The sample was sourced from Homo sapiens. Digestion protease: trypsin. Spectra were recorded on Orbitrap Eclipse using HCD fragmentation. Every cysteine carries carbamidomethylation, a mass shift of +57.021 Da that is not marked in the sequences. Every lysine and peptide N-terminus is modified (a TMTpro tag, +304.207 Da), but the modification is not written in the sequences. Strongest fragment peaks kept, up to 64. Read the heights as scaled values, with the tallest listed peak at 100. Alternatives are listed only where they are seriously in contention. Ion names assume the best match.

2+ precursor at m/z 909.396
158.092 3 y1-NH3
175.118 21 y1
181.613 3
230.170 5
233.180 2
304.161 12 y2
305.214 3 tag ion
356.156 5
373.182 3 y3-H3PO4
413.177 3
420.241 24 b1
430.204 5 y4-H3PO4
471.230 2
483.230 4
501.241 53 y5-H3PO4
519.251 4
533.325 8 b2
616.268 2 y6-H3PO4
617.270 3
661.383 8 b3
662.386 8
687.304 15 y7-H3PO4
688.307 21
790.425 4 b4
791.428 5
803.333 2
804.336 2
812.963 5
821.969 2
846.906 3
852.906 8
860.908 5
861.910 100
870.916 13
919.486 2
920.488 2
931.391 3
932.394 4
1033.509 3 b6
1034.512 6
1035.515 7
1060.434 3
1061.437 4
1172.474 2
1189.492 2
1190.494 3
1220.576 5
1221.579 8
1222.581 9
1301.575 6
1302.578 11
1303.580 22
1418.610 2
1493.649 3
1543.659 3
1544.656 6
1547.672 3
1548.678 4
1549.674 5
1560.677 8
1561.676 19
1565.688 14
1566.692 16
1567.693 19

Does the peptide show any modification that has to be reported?
Yes, this peptide carries phosphorylation on S11.

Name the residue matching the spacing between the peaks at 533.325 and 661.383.
Delta = 128.058; match: glutamine (Q) (residue mass 128.059).

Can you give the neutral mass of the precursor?
M = (m/z − 1.00728) × 2 = 1816.777 Da.

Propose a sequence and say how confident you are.
DLQEQDADAGS(ph)ER
Estimated confidence: 99%

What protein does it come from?
Putative ATP-dependent RNA helicase DHX57 (DHX57, Q6P158), residues 117 to 129.

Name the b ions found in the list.
b1, b2, b3, b4 and b6.